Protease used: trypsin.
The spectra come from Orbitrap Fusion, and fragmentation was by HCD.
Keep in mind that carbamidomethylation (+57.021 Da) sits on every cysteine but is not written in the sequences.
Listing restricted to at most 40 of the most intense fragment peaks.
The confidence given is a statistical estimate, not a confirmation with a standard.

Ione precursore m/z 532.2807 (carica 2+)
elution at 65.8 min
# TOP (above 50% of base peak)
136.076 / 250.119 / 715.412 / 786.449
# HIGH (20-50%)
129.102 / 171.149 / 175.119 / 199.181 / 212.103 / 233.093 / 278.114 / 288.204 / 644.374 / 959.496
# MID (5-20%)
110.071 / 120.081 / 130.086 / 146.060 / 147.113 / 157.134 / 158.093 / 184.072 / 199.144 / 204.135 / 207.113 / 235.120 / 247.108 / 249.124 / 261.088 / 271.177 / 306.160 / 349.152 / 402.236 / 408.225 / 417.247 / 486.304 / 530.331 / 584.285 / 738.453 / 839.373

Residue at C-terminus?
Arginine, R.

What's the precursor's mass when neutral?
1062.547 Da, found by subtracting 1.00728 from the m/z and multiplying the difference by 2.

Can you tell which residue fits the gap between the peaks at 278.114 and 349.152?
The distance between the peaks is 71.038, which fits the residue mass of alanine (A), 71.037.

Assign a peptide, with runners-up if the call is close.
1. NYAANLELR: very high

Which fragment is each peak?
786.449 y7
136.076 Imm-Y
250.119 a2
715.412 y6
175.119 y1
288.204 y2
644.374 y5
278.114 b2
349.152 b3
261.088 b2-NH3
530.331 y4
417.247 y3
271.177 y2-NH3
158.093 y1-NH3

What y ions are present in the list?
y1, y2, y3, y4, y5, y6 and y7.

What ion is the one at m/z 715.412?
m/z 715.412 is identified as y6, representing the last 6 residues (ANLELR), charge 1+.

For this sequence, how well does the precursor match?
The deviation from the calculated m/z of 532.2802 is +1.0 ppm.

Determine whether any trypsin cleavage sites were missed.
No missed sites.